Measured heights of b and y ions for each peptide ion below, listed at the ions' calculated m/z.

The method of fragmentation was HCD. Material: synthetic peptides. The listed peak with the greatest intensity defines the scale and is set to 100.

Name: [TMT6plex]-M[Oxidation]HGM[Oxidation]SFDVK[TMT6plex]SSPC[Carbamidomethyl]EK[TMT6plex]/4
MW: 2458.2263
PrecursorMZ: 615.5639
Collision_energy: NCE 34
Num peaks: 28
257.636 14 b2++
286.147 41 b3++
333.178 3 y3++
359.664 41 b4++
376.276 28 y1
377.206 7 b1
381.704 100 y4++
403.180 21 b5++
425.221 7 y5++
476.715 3 b6++
505.318 34 y2
508.597 24 b9+++
514.265 17 b2
534.228 31 b7++
537.607 17 b10+++
566.618 17 b11+++
571.286 7 b3
647.365 38 y7++
665.349 28 y3
696.900 31 y8++
754.413 55 y9++
762.402 100 y4
805.907 3 b10++
827.947 21 y10++
849.434 21 y5
871.463 31 y11++
936.466 14 y6
973.492 3 y13++

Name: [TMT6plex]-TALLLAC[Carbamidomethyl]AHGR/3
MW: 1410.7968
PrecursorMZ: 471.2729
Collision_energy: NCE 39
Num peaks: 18
175.119 12 y1
185.103 6 y3++
220.622 2 y4++
232.140 10 y2
300.637 8 y5++
331.218 8 b1
336.156 5 y6++
369.199 15 y3
402.255 45 b2
440.236 21 y4
515.339 100 b3
600.267 32 y5
628.423 69 b4
671.304 42 y6
741.507 11 b5
784.388 12 y7
812.544 4 b6
897.472 2 y8

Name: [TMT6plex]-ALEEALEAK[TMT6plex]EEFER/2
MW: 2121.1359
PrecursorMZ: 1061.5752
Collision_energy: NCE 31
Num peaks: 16
175.119 97 y1
301.207 59 b1
414.291 42 b2
543.334 100 b3
580.273 39 y4
672.377 46 b4
725.891 36 y10++
743.414 39 b5
790.412 38 y11++
911.475 42 y13++
985.540 58 b7
1137.610 45 y7
1266.653 36 y8
1379.737 46 y9
1450.774 41 y10
1948.031 40 b13

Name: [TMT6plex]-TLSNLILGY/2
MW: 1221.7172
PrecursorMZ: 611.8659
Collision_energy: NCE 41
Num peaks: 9
182.081 12 y1
239.103 9 y2
331.218 7 b1
352.187 1 y3
444.302 7 b2
531.334 11 b3
645.377 100 b4
758.461 59 b5
871.545 10 b6

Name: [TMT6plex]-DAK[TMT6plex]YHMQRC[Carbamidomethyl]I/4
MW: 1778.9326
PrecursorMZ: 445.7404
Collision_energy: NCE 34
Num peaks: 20
132.102 2 y1
292.133 2 y2
345.197 24 b1
354.170 2 y5++
358.543 6 b5+++
387.250 43 b3++
402.223 2 b6+++
416.234 3 b2
422.699 6 y6++
444.909 3 b7+++
448.234 5 y3
468.781 100 b4++
479.255 5 y9+++
496.943 3 b8+++
537.311 32 b5++
576.292 22 y4
602.831 3 b6++
666.860 2 b7++
707.333 33 y5
844.392 5 y6

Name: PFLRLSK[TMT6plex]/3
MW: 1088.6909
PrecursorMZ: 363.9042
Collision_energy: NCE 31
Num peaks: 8
245.128 2 b2
257.660 1 b4++
366.750 3 y4++
376.276 6 y1
423.292 34 y5++
463.308 12 y2
496.826 100 y6++
576.392 12 y3

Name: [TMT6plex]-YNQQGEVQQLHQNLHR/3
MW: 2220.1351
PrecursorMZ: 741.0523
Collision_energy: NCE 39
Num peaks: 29
175.119 55 y1
312.178 24 y2
393.234 21 b1
402.715 30 y6++
425.262 10 y3
459.257 5 y7++
507.276 34 b2
523.286 4 y8++
539.305 36 y4
587.315 3 y9++
635.335 38 b3
636.850 3 y10++
667.363 56 y5
763.394 38 b4
777.897 6 b11++
804.422 85 y6
820.415 34 b5
841.926 7 b12++
917.506 42 y7
949.458 100 b6
1045.565 27 y8
1048.526 33 b7
1173.624 17 y9
1176.585 22 b8
1272.692 5 y10
1304.643 11 b9
1401.735 4 y11
1417.727 3 b10
1458.756 3 y12

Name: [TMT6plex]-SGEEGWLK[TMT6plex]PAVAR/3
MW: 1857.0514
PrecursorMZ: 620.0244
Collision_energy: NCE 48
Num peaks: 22
175.119 100 y1
246.156 16 y2
317.202 22 b1
345.224 8 y3
374.224 19 b2
416.262 9 y4
435.790 4 y6++
492.332 3 y7++
503.266 48 b3
513.314 65 y5
585.371 2 y8++
613.882 5 y9++
632.309 36 b4
673.379 14 b8++
678.404 2 y10++
689.330 69 b5
757.424 3 b10++
870.572 6 y6
875.410 30 b6
983.656 6 y7
988.494 13 b7
1226.757 2 y9

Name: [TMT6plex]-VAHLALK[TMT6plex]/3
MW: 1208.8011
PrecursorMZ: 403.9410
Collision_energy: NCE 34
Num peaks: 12
269.171 78 b3++
325.713 20 b4++
329.239 16 b1
361.232 11 b5++
376.276 56 y1
400.276 100 b2
489.360 67 y2
537.335 93 b3
560.397 81 y3
650.419 2 b4
673.481 12 y4
721.456 2 b5

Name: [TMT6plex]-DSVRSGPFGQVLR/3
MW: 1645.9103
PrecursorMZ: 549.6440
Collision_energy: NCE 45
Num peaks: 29
175.119 100 y1
288.203 10 y2
344.203 13 b4++
345.197 29 b1
387.271 8 y3
387.719 2 b5++
408.740 2 y7++
416.230 23 b6++
432.229 51 b2
464.756 5 b7++
515.330 6 y4
531.298 25 b3
538.290 13 b8++
558.817 3 y10++
566.801 26 b9++
572.352 40 y5
608.352 4 y11++
630.830 38 b10++
651.867 16 y12++
680.365 2 b11++
687.399 2 b4
719.420 32 y6
736.907 4 b12++
816.473 21 y7
831.452 2 b6
873.494 21 y8
960.526 29 y9
1132.595 6 b9
1260.653 4 b10

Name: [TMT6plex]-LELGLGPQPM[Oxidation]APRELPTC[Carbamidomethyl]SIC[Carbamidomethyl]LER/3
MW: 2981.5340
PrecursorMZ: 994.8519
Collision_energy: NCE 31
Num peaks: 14
175.119 67 y1
343.254 67 b1
472.297 100 b2
585.381 67 b3
642.402 33 b4
755.486 67 b5
812.508 67 b6
815.906 33 y13++
1037.619 67 b8
1114.535 33 y19++
1135.523 33 y9
1199.587 33 y21++
1320.651 33 y23++
1404.718 33 b23++